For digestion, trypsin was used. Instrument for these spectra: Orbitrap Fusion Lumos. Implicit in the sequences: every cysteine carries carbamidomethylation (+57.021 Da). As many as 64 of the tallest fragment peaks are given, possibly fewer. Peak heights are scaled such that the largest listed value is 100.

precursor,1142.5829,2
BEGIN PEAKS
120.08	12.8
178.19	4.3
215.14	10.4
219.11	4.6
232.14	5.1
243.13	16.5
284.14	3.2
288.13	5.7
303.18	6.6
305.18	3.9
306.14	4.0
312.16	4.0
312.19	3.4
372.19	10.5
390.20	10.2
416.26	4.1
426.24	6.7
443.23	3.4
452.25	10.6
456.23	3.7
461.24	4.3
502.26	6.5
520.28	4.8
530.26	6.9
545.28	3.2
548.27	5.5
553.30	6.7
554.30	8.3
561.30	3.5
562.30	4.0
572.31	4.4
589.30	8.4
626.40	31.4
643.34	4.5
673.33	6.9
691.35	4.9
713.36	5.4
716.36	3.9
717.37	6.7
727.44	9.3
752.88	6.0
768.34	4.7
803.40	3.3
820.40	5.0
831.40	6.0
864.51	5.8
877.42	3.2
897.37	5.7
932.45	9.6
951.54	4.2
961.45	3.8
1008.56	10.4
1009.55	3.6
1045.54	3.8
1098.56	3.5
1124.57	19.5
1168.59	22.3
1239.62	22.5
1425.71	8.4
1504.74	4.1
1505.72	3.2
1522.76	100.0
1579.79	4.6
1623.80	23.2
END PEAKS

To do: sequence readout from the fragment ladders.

For the precursor at m/z 1142.5829 in charge state 2+, the neutral mass is 2283.151 Da.

Series: y; read from: C-terminus; start: water plus a proton (19.018):
y2 232.14: +213.12 = possibly G + R, or N + V (order not shown)
y3 303.18: +71.04 = A
y4 416.26: +113.08 = L/I
y6 626.40: +210.14 = possibly L/I + P (order not shown)
y7 727.44: +101.04 = T
y8 864.51: +137.07 = H
y9 951.54: +87.03 = S
y10 1008.56: +57.02 = G
y11 1168.59: +160.03 = C(+57.02)
y12 1239.62: +71.03 = A
y13 1425.71: +186.09 = W
y14 1522.76: +97.05 = P
y15 1623.80: +101.04 = T
Difference between MH+ and the last y ion: 660.36 = a gap that this step does not resolve

b series from the N-terminal end, starting value H+ (1.007):
b2 243.13: +242.12 = possibly E + L/I, or K + N (order not shown)
b3 390.20: +147.07 = F
b4 461.24: +71.04 = A
b5 548.27: +87.03 = S
b? 1045.54: +497.27 = a gap that this step does not resolve

Joining the ladders at b 548.27 and y 1623.80: 113.10 = L/I

That gives <gap 242.12>FASLTPWACGSHT<gap 210.14>LA<gap 213.12>; these steps do not settle the rest. Mass does not tell L from I, so L stands for either.

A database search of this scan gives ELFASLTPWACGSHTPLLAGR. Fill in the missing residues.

242.12 = EL (calculated 242.127)
210.14 = PL (calculated 210.137)
213.12 = GR (calculated 213.123)
The whole peptide comes to 2283.147 Da, against 2283.151 measured.

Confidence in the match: almost certain
Peak assignments:
| m/z | ion |
|---|---|
| 232.14 | y2 +GR |
| 303.18 | y3 +A |
| 416.26 | y4 +L |
| 626.40 | y6 +PL |
| 727.44 | y7 +T |
| 864.51 | y8 +H |
| 951.54 | y9 +S |
| 1008.56 | y10 +G |
| 1168.59 | y11 +C |
| 1239.62 | y12 +A |
| 1425.71 | y13 +W |
| 713.36 | y13++ |
| 1522.76 | y14 +P |
| 1623.80 | y15 +T |
| 243.13 | b2 +EL |
| 390.20 | b3 +F |
| 461.24 | b4 +A |
| 548.27 | b5 +S |
| 1045.54 | b9 |
| 1504.74 | y14-H2O |
| 1505.72 | y14-NH3 |
| 752.88 | y14-H2O++ |
| 803.40 | y15-H2O++ |
| 372.19 | b3-H2O |
| 443.23 | b4-H2O |
| 530.26 | b5-H2O |
| 643.34 | b6-H2O |
| 1098.56 | b10-H2O |
| 215.14 | a2 |
| 520.28 | a5 |
| 219.11 | internal-FA |
| 284.14 | internal-PW |
| 288.13 | internal-FAS-H2O |
| 306.14 | internal-FAS |
| 312.19 | internal-LTP |
| 456.23 | internal-TPWA |
| 120.08 | Imm-F |